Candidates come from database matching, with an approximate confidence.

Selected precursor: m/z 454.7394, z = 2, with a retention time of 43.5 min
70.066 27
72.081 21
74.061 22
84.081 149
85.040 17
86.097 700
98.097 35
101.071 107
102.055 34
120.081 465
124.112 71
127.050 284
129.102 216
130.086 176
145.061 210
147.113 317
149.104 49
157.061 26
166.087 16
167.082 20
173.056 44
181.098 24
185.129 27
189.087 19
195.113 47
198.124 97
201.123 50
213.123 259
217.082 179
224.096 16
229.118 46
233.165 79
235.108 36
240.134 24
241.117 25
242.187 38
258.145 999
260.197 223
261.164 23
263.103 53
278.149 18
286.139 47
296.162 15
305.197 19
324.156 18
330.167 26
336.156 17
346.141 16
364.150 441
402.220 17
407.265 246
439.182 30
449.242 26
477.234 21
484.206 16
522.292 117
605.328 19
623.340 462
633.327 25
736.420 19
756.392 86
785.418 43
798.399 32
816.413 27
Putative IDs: {"[Carbamidomethyl]-DLTDFLK": "85%"}
PTMs: carbamidomethylation on the N-terminus
Calculated mass: 907.4651 Da
Error: -0.9 ppm
Intensity explained: 75%
Backbone bonds with an ion: 6 of 6
Source protein: Collagen alpha-3(VI) chain (Col6a3, E9PWQ3)
Residues: 2570-2576
Species: Mus musculus
Ions assigned: 74.06 = immonium T, 84.08 = immonium K-NH3, 86.10 = immonium L/I, 120.08 = immonium F, 129.10 = y1-H2O, 130.09 = y1-NH3, 145.06 = a1, 147.11 = y1, 173.06 = b1, 189.09 = internal TD-CO, 217.08 = internal TD, 235.11 = internal DF-CO, 242.19 = y2-H2O, 258.15 = a2, 260.20 = y2, 263.10 = internal DF, 286.14 = b2, 330.17 = internal LTD, 346.14 = internal TDF-H2O, 364.15 = internal TDF, 407.27 = y3, 477.23 = internal LTDF, 484.21 = b4-H2O, 522.29 = y4, 605.33 = y5-H2O, 623.34 = y5, 736.42 = y6

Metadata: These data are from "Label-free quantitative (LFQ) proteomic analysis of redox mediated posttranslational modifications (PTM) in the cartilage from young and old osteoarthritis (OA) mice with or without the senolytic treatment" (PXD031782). Taxon: Mus musculus. Enzymatic digestion was performed using trypsin. Acquisition was done on Q Exactive HF.